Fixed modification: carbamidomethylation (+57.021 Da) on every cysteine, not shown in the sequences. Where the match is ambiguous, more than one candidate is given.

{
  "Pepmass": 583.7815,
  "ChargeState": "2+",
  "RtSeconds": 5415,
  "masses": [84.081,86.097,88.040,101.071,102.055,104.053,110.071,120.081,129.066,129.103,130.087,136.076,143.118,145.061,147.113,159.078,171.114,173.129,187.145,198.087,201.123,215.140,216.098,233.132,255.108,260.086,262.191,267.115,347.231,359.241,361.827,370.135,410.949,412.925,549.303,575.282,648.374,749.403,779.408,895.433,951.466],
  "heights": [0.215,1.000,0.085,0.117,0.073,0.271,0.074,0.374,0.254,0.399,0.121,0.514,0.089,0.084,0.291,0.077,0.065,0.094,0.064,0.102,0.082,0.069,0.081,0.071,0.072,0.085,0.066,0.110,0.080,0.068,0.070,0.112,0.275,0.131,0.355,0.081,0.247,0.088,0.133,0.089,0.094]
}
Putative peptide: AGSGDMVMASIK
Assignment confidence: 99%
Modified residues: none
Chemical formula: C47H83N13O17S2
Precursor error: +1.1 ppm
Protein: Protein 23 of the large ribosomal subunit (rpl23, B8C9Z4)
Observed mass: 1165.548 Da
Order not shown by the fragments: A1-G2, G4-D5, M8-A9, S10-I11
Fragment annotation: 84.081 Imm-K-NH3, 86.097 Imm-L/I, 88.040 Imm-D, 101.071 a2, 104.053 Imm-M, 129.066 b2, 129.103 y1-H2O, 130.087 y1-NH3, 145.061 internal GS, 147.113 y1, 159.078 internal AS, 173.129 internal SI-CO, 198.087 b3-H2O, 201.123 internal SI, 216.098 b3, 255.108 b4-H2O, 260.086 internal SGD, 347.231 y3, 370.135 b5-H2O, 549.303 y5, 648.374 y6, 779.408 y7, 951.466 y9

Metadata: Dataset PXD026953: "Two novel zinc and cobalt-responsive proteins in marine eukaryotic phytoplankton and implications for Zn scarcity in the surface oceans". Sample details: organism: Thalassiosira pseudonana; strain: CCMP1335; material: whole cells; treatment: zinc added (no cobalt); time: log phase; medium: EDTA-buffered trace metal seawater medium. The sample was digested using trypsin. The measurements were made on Q Exactive.